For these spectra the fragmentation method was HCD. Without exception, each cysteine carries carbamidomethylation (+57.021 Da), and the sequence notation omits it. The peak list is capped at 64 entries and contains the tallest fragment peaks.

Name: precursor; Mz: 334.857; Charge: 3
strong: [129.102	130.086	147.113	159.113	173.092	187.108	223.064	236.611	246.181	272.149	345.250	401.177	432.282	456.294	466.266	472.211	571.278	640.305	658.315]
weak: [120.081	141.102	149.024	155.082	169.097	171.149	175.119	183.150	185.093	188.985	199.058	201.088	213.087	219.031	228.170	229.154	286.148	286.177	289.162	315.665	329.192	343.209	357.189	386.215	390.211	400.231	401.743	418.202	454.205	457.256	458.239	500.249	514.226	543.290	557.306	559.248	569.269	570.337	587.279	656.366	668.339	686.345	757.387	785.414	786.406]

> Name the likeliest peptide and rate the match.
{"AERDVSVVK": "very high"}

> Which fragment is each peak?
m/z 129.102: y1-H2O+
m/z 130.086: y1-NH3+
m/z 147.113: y1+
m/z 159.113: internal VS-CO
m/z 169.097: internal VS-H2O
m/z 173.092: a2+
m/z 187.108: internal VS
m/z 201.088: b2+
m/z 228.170: y2-H2O+
m/z 229.154: y2-NH3+
m/z 236.611: b4++
m/z 246.181: y2+
m/z 286.148: b5++
m/z 286.177: internal VSV
m/z 329.192: a3+
m/z 345.250: y3+
m/z 357.189: b3+
m/z 401.177: internal ERD
m/z 401.743: y7++
m/z 432.282: y4+
m/z 454.205: b4-H2O+
m/z 457.256: y8-H2O++
m/z 458.239: internal RDVS
m/z 466.266: y8++
m/z 472.211: b4+
m/z 500.249: internal ERDV
m/z 543.290: a5+
m/z 571.278: b5+
m/z 640.305: b6-H2O+
m/z 658.315: b6+
m/z 757.387: b7+

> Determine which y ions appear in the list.
y1, y2, y3, y4, y7 and y8.

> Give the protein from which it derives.
CMP-N-acetylneuraminate-poly-alpha-2,8-sialyltransferase (ST8SIA4, Q92187), residues 91 to 99.

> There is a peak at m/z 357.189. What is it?
m/z 357.189 is labelled b3+, which refers to the first 3 residues (AER), charge 1+.

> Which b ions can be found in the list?
b2, b3, b4, b5, b6 and b7.